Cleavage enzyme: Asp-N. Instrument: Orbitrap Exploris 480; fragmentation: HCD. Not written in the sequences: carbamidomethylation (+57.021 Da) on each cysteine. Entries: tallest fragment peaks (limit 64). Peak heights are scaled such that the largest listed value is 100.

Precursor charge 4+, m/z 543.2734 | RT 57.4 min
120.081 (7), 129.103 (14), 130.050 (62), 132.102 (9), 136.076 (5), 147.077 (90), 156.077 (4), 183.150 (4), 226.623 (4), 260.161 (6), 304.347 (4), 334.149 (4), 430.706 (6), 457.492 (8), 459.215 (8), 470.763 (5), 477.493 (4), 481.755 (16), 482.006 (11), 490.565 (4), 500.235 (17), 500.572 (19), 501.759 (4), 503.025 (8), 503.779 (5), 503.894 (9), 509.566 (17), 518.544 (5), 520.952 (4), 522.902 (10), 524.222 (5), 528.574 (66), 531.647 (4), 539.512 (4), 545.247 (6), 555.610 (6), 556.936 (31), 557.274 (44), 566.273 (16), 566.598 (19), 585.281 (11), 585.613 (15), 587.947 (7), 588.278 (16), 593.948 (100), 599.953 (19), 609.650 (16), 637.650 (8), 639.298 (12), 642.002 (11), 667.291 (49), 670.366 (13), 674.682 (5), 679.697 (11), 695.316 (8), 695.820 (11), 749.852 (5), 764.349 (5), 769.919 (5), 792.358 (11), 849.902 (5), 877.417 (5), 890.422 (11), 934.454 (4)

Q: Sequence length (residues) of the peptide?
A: It has 20 residues.

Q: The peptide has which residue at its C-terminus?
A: Glutamine, symbol Q.

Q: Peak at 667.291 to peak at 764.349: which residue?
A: The interval measures 97.058 and matches proline (P), residue mass 97.053.

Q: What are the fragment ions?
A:
mz,ion
147.077,y_1 +Q
260.161,y_2 +L
667.291,b_6
334.149,b_6^2+
764.349,b_7 +P
545.247,b_10^2+ +PNN
695.316,b_13^2+ +VNS
509.566,b_14^3+ +H
792.358,b_15^2+ +G
528.574,b_15^3+
566.273,b_16^3+ +I
599.953,b_17^3+ +T
637.650,b_18^3+ +L
130.050,y_1-NH3
890.422,b_17-H2O^2+
639.298,a_6
695.820,b_13^2+ isotope

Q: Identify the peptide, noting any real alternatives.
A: DSGRNHPPNNVNSHGITLLQ
Conf.: 0.99

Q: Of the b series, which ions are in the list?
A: b6, b7, b10, b13, b14, b15, b16, b17 and b18.

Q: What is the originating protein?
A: Fibrosin-1-like protein isoform X1 (LOC113498910, A0A7E5W377), residues 108 to 127.

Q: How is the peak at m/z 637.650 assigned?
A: Assignment for m/z 637.650: b_18^3+, i.e. the first 18 residues (DSGRNHPPNNVNSHGITL), charge 3+.

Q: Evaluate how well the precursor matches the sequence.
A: Since the calculated m/z is 543.2742, the error works out to -1.4 ppm.